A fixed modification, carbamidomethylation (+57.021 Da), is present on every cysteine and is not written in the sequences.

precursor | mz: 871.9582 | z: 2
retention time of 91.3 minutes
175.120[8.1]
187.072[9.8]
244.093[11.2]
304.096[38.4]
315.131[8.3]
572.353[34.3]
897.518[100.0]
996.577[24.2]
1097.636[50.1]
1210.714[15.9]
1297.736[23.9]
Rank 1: MGDAASLTVPLDVQIGR
P(correct): 99%
Mods: none | Calculated mass: 1741.9033 Da | Share of listed intensity explained: 100% | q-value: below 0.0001 | Precursor neutral mass: 1741.902 Da
Explained peaks:
y8	897.518
y10	1097.636
b3	304.096
y5	572.353
y9	996.577
y12	1297.736
y11	1210.714
int GDA	244.093
int DA	187.072
int GDAA	315.131
y1	175.120

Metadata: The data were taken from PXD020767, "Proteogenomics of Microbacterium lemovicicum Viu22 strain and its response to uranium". The material is from Microbacterium sp. LEw-1055. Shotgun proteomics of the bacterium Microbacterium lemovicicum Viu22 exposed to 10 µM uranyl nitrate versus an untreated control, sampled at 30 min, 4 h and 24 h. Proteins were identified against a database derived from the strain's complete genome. Conditions of this sample: strain: Viu22. Proteins were cut into peptides with trypsin. The instrument was Q Exactive HF.